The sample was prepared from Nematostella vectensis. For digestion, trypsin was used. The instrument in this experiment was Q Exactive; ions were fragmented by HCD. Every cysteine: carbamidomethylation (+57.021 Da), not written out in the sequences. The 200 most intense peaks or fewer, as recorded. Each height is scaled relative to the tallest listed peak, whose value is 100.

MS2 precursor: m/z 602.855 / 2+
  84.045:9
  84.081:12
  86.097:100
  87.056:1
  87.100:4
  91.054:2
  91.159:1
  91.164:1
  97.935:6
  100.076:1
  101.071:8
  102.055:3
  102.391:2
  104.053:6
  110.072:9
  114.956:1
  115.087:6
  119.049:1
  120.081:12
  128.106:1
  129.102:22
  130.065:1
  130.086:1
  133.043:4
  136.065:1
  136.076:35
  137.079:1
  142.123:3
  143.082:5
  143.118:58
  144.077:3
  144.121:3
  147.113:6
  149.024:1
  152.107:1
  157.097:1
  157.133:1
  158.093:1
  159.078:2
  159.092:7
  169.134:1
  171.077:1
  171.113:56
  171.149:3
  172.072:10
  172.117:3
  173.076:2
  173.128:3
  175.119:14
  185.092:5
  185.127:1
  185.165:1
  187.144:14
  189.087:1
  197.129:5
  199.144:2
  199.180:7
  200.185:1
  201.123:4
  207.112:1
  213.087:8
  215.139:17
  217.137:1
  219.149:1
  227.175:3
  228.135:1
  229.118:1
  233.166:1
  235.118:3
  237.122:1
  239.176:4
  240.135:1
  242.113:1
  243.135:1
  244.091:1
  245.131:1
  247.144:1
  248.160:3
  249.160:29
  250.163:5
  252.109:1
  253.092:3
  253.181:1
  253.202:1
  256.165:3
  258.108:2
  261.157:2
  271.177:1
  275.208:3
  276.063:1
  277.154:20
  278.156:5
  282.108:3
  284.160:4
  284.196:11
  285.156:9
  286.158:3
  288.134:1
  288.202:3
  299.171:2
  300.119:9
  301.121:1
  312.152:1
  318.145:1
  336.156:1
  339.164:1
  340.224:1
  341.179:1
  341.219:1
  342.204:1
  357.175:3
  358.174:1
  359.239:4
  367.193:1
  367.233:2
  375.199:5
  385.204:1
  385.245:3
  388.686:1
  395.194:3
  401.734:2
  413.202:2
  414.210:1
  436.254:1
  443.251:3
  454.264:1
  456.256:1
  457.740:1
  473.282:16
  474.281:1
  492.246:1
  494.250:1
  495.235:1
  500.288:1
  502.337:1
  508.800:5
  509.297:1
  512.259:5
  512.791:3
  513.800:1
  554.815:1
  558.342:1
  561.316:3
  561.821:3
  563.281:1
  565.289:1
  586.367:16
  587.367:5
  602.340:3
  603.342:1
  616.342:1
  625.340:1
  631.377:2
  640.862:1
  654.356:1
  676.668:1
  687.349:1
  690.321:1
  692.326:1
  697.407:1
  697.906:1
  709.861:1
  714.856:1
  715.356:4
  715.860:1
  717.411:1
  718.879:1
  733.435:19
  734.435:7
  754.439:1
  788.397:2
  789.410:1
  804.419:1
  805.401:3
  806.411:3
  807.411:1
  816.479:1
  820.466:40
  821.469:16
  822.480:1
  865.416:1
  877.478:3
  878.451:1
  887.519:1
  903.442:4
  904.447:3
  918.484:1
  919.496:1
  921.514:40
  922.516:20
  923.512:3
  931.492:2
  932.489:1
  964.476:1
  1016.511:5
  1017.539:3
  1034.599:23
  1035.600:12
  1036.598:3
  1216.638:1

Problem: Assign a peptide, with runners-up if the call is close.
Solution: {"AVLTSFINAIR": "near certain, 99%"}

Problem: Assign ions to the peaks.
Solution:
86.097 immonium L/I
143.118 a2
171.113 b2
921.514 y8
820.466 y7
1034.599 y9
922.516 y8 13C
733.435 y6
215.139 internal LT
586.367 y5
473.282 y4
821.469 y7 13C
187.144 internal LT-CO
175.119 y1
1035.600 y9 13C
120.081 immonium F
284.196 b3
734.435 y6 13C
197.129 internal LT-H2O
587.367 y5 13C
375.199 internal FIN
508.800 y9-H2O²⁺
359.239 y3
87.100 immonium L/I 13C
288.202 y2
144.121 a2 13C
923.512 y8 13C2
385.245 b4
172.117 b2 13C
1036.598 y9 13C2
299.171 internal INA
367.233 b4-H2O
401.734 y7-H2O²⁺
171.077 internal TS-H2O
474.281 y4 13C
318.145 internal TSF-H2O
509.297 y9-H2O²⁺ 13C
185.127 internal AI
456.256 y4-NH3
157.133 internal AI-CO
228.135 internal IN
271.177 y2-NH3
189.087 internal TS
454.264 b5-H2O
158.093 y1-NH3
87.056 immonium N
822.480 y7 13C2
336.156 internal TSF

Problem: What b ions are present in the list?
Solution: b2, b3 and b4.

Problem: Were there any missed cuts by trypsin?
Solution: No site was missed.